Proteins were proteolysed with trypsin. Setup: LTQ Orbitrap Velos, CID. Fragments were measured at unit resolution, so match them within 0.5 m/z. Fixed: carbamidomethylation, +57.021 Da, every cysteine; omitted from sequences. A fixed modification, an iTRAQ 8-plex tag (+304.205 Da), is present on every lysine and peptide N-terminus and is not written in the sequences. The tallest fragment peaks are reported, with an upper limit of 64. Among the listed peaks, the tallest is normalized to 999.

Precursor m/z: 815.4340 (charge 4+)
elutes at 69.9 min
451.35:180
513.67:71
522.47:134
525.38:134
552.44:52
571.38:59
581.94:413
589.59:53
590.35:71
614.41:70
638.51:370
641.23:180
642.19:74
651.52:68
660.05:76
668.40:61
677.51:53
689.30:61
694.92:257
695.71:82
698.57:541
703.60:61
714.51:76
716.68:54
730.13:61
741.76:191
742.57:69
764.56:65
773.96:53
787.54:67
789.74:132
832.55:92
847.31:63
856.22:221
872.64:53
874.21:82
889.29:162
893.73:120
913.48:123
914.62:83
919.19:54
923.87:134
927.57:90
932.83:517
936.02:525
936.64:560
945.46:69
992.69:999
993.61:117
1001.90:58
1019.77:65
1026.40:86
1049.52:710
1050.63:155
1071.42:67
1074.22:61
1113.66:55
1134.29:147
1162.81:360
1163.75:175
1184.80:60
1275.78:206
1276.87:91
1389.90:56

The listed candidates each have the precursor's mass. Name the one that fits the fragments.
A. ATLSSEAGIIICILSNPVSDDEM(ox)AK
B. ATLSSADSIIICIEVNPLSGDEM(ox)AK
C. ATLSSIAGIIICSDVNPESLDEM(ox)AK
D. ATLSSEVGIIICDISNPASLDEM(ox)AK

D

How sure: 0.99
Peaks accounted for: y1 451.35; y2 522.47; y5 913.48; y6 1026.40; y7 1113.66; y8 1184.80; y10++ 698.57; y13++ 856.22; y14++ 936.02; y18++ 1134.29; b3 590.35; b4 677.51; b5 764.56; b6 893.73; b8++ 525.38; b9 1162.81; b9++ 581.94; b10 1275.78; b10++ 638.51; b13++ 832.55; b14++ 889.29; b15++ 932.83; y3-H2O 651.52; b7 or y15++ 992.69; b8 or y16++ 1049.52; y5 isotope 914.62; b9 isotope 1163.75; b10 isotope 1276.87